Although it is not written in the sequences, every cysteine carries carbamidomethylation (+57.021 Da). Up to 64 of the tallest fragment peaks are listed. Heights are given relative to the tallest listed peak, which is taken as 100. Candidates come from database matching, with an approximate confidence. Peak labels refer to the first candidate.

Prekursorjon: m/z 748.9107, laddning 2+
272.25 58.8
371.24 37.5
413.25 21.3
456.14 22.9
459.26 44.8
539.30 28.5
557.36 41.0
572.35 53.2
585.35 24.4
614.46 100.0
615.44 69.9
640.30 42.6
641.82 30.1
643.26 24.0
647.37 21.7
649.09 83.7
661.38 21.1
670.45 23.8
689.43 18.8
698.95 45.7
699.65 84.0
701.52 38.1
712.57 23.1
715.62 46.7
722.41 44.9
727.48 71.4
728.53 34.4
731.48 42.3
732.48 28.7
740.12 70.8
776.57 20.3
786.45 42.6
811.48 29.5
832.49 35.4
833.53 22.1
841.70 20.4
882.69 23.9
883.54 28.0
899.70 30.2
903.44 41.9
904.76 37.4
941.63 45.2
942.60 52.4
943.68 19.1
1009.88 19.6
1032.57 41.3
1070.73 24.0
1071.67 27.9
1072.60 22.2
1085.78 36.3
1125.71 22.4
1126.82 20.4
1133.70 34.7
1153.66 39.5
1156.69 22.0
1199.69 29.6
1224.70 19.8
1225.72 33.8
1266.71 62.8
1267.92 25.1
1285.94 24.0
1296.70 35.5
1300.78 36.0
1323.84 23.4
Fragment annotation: 614.46 y5, 699.65 y12++, 727.48 y6, 740.12 parent-H2O++, 272.25 y2, 941.63 y8, 557.36 y4, 371.24 y3, 1300.78 y11, 728.53 y6 13C, 1225.72 b11, 1199.69 y10, 539.30 b5-NH3, 883.54 b8, 1070.73 y9
Rank 1: VPTQ[+0.9840]ETLLGWVPR
Confidence in the match: 95%
Competing matches: none
Modifications: deamidation on Q4
Mass error: +2.2 ppm
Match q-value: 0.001
From protein: Phosphoenolpyruvate carboxykinase [GTP] (pckG, Q1DCV2)
Organism: Myxococcus xanthus
Neutral mass: 1495.807 Da

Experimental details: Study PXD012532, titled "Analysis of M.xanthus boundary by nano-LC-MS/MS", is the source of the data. Taxonomy: Myxococcus xanthus DK 1622. The protein sample was treated with trypsin for digestion. MS2 spectra: CID, acquired on LTQ Orbitrap Velos. Expect fragment mass errors of up to 0.5 m/z.